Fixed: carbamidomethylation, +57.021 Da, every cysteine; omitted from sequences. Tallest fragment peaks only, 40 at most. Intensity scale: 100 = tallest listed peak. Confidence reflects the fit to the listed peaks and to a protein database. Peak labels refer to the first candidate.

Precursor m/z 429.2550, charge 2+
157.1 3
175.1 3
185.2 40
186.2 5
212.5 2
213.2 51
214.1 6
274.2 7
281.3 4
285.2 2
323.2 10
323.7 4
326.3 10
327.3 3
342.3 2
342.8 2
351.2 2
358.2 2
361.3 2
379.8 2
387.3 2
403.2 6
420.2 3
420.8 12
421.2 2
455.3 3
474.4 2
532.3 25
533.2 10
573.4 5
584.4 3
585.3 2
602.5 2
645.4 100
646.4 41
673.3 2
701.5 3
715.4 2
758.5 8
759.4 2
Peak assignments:
ion	m/z
y1 +R	175.1
y2 +V	274.2
y3 +E	403.2
y4 +E	532.3
y5 +I	645.4
y5²⁺	323.2
y6 +L	758.5
b2 +VL	213.2
b3 +I	326.3
b4 +E	455.3
b5 +E	584.4
y1-H2O	157.1
a2	185.2
y4+i	533.2
y5+i	646.4
y6+i	759.4
Assignment: VLIEEVR - very strong, 98%
Chemical formula: C38H68N10O12
Theoretical neutral mass: 856.5018 Da
Precursor mass error: -7.4 ppm
Bond coverage: 6 of 6
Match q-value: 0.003
Stretches of unproven order: none

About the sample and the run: Organism(s): Prymnesium parvum. The sample: strain: 12B1; material: lyophilized cell pellet; extract: tryptic peptides (urea/SDS lysate). Digestion: trypsin. Precursors were fragmented using CID; instrument: Orbitrap Fusion. Fragment tolerance: 0.5 m/z.